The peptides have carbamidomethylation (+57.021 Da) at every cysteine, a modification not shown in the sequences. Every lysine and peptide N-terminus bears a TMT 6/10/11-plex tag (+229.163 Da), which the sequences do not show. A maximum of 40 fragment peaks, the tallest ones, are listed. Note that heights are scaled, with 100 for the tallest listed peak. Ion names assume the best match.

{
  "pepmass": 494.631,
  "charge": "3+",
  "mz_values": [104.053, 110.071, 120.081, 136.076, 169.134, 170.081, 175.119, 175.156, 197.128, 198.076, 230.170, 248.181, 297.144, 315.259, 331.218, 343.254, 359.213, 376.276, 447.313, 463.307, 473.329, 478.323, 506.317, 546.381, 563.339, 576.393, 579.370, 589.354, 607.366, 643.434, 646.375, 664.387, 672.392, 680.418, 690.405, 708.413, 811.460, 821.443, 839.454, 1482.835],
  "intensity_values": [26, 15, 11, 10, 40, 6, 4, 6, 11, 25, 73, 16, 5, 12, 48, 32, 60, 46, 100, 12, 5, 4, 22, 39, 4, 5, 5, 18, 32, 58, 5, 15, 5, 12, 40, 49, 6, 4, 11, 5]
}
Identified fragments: 447.313 = y2, 230.170 = intact tag, 643.434 = y4, 708.413 = b4, 376.276 = y1, 690.405 = b4-H2O, 169.134 = int(PV-CO), 546.381 = y3, 607.366 = b3, 343.254 = b1, 104.053 = immonium M, 506.317 = b2, 589.354 = b3-H2O, 315.259 = a1, 680.418 = a4, 197.128 = int(PV), 839.454 = b5, 136.076 = immonium Y, 811.460 = a5, 579.370 = a3, 821.443 = b5-H2O, 478.323 = a2
Top hit: LYTTMPVAK
Confidence: very high, 99%
Modifications: only the fixed ones; Elemental formula: C63[13C]8H118N12[15N]2O17S; Monoisotopic mass: 1480.8729 Da; Bonds covered: 8 of 8; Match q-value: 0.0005; Neutral mass: 1480.871 Da

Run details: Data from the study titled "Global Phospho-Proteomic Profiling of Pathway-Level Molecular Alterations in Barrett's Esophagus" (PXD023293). Sample organism: Homo sapiens. Peptides were generated by digestion with trypsin. The instrument used was Q Exactive HF-X. These are deconvoluted peaks, so an ion of higher charge, the precursor included, can appear at its 1+ m/z.